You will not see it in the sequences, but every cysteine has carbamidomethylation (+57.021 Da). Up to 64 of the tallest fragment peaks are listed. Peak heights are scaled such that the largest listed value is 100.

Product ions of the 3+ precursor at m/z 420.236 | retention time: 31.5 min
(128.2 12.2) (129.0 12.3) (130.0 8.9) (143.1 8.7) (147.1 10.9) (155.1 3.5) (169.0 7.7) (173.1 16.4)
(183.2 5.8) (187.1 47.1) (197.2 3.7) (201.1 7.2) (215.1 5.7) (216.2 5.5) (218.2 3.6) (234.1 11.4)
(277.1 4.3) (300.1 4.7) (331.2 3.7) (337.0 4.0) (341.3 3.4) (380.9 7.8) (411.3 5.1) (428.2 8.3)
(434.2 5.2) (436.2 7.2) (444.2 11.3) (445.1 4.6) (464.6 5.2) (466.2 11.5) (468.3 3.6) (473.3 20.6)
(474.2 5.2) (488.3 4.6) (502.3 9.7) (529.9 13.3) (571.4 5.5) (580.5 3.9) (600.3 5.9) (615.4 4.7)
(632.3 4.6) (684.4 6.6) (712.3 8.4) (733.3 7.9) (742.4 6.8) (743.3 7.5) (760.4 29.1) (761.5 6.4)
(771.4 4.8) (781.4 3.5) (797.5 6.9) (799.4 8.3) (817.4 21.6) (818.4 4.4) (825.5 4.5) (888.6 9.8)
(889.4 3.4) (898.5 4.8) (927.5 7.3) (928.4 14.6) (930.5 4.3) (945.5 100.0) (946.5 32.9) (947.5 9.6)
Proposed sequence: VTIGQCRPLSK
Probability: 99%
Mods: only the fixed ones; Elemental formula: C53H95N17O16S; Calculated monoisotopic mass: 1257.6863 Da; Cleavages seen: 9 of 10; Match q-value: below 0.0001; Protein: Small ribosomal subunit protein uS17y (RPS11B, O65569); Location: 124-134; Organism: Arabidopsis thaliana; Order not fixed by the main ion series: P8-L9
Matched peaks: 129.0 = y1-18, 147.1 = y1, 173.1 = a2, 183.2 = b2-18, 201.1 = b2, 234.1 = y2, 380.9 = y6^2+, 444.2 = y4, 445.1 = y4 isotope, 473.3 = y8^2+, 529.9 = y9^2+, 580.5 = y10^2+, 600.3 = y5, 743.3 = y6-17, 760.4 = y6, 761.5 = y6 isotope, 888.6 = y7, 889.4 = y7 isotope, 927.5 = y8-18, 928.4 = y8-17, 945.5 = y8, 946.5 = y8 isotope

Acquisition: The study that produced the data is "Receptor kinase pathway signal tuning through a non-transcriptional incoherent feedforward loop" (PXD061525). Sample source (organism): Arabidopsis thaliana. Sample details: treatment: CLE45 peptide; material: roots; dose: 20 nM; time: 3 h treatment; extract: anti-GFP immunoprecipitate, gel lane 15-250 kDa. Enzymatic digestion was performed using trypsin. Instrument used: Orbitrap Fusion. MS2 resolution: low (0.5 m/z tolerance).